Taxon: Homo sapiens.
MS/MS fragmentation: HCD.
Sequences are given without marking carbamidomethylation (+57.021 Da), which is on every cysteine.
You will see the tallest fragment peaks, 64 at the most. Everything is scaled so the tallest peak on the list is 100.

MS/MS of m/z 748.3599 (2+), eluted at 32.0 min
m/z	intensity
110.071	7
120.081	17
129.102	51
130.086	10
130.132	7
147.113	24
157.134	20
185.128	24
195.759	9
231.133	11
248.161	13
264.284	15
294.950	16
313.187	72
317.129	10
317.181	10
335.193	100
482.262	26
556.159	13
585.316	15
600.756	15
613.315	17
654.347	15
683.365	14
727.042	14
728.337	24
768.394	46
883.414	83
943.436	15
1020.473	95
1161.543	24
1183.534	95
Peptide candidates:
1. ALQYHN[Deamidated]NTAFSTK	98%
Molecular formula: C66H98N18O22 | Source protein: Angiopoietin-related protein 7 (ANGPTL7, O43827) | Order not shown by the fragments: A1-L2
Assignments:
110.071	7	immonium H
120.081	17	immonium F
129.102	51	y1-H2O
130.086	10	y1-NH3
130.132	7	n/a
147.113	24	y1
157.134	20	a2
185.128	24	b2
195.759	9	n/a
231.133	11	y2-NH3
248.161	13	y2
264.284	15	n/a
294.950	16	n/a
313.187	72	b3
317.129	10	n/a
317.181	10	y3-H2O
335.193	100	y3
482.262	26	y4
556.159	13	n/a
585.316	15	a5
600.756	15	n/a
613.315	17	b5
654.347	15	y6
683.365	14	n/a
727.042	14	n/a
728.337	24	b6
768.394	46	y7
883.414	83	y8
943.436	15	b8
1020.473	95	y9
1161.543	24	b10
1183.534	95	y10